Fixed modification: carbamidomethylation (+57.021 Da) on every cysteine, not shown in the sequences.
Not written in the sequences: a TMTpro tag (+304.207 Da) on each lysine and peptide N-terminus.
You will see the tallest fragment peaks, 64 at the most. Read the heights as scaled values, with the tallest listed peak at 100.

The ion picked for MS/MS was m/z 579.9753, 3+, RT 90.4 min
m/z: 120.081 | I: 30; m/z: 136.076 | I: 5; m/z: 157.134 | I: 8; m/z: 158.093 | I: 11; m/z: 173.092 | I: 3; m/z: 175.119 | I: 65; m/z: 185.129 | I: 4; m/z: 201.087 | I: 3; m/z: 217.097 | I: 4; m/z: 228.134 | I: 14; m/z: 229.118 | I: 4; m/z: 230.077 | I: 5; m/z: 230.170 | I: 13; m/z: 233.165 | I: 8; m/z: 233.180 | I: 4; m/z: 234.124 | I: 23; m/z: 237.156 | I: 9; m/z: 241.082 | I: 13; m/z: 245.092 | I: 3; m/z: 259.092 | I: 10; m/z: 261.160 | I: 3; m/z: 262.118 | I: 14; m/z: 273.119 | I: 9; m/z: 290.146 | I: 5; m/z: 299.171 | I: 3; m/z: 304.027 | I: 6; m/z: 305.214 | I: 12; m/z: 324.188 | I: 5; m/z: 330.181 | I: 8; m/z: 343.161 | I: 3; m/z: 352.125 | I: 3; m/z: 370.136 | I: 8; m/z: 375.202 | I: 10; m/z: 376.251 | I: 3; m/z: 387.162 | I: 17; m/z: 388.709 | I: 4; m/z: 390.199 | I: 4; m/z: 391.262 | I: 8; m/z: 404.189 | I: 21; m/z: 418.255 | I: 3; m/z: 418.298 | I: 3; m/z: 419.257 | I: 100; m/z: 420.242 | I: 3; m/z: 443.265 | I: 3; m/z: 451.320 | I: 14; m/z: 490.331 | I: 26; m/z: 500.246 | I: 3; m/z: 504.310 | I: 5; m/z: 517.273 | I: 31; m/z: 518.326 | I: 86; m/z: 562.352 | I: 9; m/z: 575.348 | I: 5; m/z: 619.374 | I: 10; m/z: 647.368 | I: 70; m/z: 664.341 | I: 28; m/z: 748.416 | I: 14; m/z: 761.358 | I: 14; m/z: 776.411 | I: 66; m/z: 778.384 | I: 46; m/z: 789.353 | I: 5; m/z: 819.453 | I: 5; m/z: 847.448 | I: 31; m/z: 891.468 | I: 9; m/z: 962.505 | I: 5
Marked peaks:
ion	m/z
y1	175.12
y2	290.15
y3	404.19
y4	517.27
y5	664.34
y6	778.38
y7	891.47
y8	962.51
b1	419.26
b2	518.33
b3	647.37
b4	776.41
b5	847.45
y1-NH3	158.09
y2-NH3	273.12
y3-NH3	387.16
y4-NH3	500.25
y6-NH3	761.36
a1	391.26
a2	490.33
a3	619.37
a4	748.42
a5	819.45
int AI-CO	157.13
int EA-CO	173.09
int AI	185.13
int EA	201.09
int IN	228.13
int VE	229.12
int ND	230.08
int FI-CO	233.17
int NF-CO	234.12
int EE-H2O	241.08
int EE	259.09
int FI	261.16
int NF	262.12
int AIN	299.17
int IND	343.16
int INF	375.20
Imm-F	120.08
cleaved tag	305.21
Proposed sequence: NVEEAINFINDR - 99%
Modified residues: only the fixed ones; Theoretical neutral mass: 1736.9018 Da; Error: +1.3 ppm; Explained intensity: 87%; Bonds covered: 11 of 11; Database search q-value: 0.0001; Protein match: Aldehyde dehydrogenase family 3 member A2 (Aldh3a2, P30839); Protein positions: 344-355; Species: Rattus norvegicus; Neutral mass: 1736.904 Da; Order not shown by the fragments: none

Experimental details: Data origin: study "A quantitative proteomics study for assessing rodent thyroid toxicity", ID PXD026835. organism=Rattus norvegicus. Sample details: strain: Wistar (RjHan:WI), male; material: liver; fraction: 2. Digestion was done with trypsin. Acquisition details: instrument Q Exactive HF, fragmentation HCD.